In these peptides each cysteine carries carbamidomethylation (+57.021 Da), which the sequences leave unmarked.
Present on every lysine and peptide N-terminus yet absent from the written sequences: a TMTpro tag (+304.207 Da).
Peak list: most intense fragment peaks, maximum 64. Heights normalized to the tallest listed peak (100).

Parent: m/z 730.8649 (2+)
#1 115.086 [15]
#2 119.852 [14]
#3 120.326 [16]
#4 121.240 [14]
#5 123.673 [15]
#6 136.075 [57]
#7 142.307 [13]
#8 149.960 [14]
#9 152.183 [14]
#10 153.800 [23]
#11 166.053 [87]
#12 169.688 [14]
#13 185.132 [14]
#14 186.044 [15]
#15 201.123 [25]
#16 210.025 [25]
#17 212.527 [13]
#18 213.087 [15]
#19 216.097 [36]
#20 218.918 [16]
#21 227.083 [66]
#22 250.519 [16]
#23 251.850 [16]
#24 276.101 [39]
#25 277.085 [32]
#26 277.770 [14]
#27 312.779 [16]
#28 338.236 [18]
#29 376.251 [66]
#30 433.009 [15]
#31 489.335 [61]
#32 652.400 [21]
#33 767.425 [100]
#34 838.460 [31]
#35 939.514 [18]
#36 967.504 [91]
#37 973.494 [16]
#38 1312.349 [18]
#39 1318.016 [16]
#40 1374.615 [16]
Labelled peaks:
767.425  b4
967.504  b6
166.053  y1
376.251  b1
489.335  b2
136.075  immonium Y
276.101  y2-H2O
216.097  internal SQ
277.085  y2-NH3
838.460  b5
201.123  internal LS
652.400  b3
939.514  a6
Call: ALYDAELSQM(ox) [confident, 99%]
Chemical formula: C57[13C]7H102N12[15N]2O22S | Calculated monoisotopic mass: 1459.7189 Da | Precursor error: -2.5 ppm | Observed mass: 1459.715 Da | Peptide ends: one end was not made by the enzyme | Stretches of unproven order: L7-Q9

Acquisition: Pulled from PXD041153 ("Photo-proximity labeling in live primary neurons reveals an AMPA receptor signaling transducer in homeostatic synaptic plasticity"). The analysed material came from Rattus norvegicus. Enzyme: trypsin. Instrument of acquisition: Orbitrap Exploris 480. Fragment m/z values are singly charged equivalents where a charge could be assigned, and as recorded otherwise.